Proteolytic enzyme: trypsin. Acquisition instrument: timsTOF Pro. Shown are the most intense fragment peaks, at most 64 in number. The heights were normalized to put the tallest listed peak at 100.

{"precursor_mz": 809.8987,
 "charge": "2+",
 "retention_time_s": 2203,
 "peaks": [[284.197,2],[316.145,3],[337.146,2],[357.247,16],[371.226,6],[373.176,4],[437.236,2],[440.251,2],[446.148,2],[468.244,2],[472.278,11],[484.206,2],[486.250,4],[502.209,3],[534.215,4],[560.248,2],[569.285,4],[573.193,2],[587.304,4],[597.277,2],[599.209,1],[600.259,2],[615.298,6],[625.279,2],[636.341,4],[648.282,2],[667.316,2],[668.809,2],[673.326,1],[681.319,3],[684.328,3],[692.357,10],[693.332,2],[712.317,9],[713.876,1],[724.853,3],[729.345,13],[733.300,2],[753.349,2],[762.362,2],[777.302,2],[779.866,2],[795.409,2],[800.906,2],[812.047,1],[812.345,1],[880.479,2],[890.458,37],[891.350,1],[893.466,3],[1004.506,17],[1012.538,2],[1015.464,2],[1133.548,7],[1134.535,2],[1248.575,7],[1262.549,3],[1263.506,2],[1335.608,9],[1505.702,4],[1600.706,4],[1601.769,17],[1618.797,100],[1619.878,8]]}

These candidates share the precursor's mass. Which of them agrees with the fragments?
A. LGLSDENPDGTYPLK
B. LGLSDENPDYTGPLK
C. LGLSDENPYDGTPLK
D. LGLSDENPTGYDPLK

D = LGLSDENPTGYDPLK. Matched b and y ions: 15 for A, 15 for B, 15 for C and 17 for D.

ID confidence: confident, 99%
Explained peaks: 284.197 is b3; 357.247 is y3; 371.226 is b4; 468.244 is b5-H2O; 472.278 is y4; 486.250 is b5; 587.304 is a6; 597.277 is b6-H2O; 615.298 is b6; 692.357 is y6; 712.317 is b7-NH3; 724.853 is y13++; 729.345 is b7; 753.349 is y14++; 800.906 is parent-H2O++; 890.458 is y8; 1004.506 is y9; 1133.548 is y10; 1248.575 is y11; 1262.549 is b12; 1335.608 is y12; 1505.702 is y14; 1618.797 is parent